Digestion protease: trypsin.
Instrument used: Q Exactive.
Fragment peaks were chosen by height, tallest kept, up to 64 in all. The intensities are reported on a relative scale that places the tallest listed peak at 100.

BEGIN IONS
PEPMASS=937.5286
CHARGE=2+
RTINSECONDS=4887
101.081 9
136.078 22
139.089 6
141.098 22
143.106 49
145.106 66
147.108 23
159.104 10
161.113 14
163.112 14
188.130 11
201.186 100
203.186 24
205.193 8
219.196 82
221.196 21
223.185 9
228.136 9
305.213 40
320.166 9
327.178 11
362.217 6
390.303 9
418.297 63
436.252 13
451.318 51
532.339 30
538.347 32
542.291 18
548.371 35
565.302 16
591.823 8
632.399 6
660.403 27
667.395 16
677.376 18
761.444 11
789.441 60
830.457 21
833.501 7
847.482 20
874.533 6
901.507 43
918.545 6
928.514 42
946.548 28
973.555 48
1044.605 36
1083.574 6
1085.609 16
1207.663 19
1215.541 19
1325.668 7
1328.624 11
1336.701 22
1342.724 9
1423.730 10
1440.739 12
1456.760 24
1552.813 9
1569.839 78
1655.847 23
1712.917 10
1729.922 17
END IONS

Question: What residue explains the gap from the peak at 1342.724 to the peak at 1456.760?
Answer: Gap 114.036: asparagine (N), residue mass 114.043.

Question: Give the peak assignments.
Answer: y1 = 451.318, y2 = 538.347, y3 = 667.395, y4 = 830.457, y5 = 901.507, y7 = 1085.609, y9 = 1342.724, y10 = 1456.760, b1 = 418.297, b2 = 532.339, b3 = 660.403, b4 = 789.441, b6 = 973.555, b7 = 1044.605, b8 = 1207.663, b9 = 1336.701, b10 = 1423.730, y9-NH3 = 1325.668, a1 = 390.303, a3 = 632.399, a4 = 761.444, precursor-H2O++ = 928.514, immonium Y = 136.078, cleaved tag = 305.213

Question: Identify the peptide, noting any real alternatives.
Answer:
1. [+304.2054]-LNQEIAAYESK[+304.2054]	99%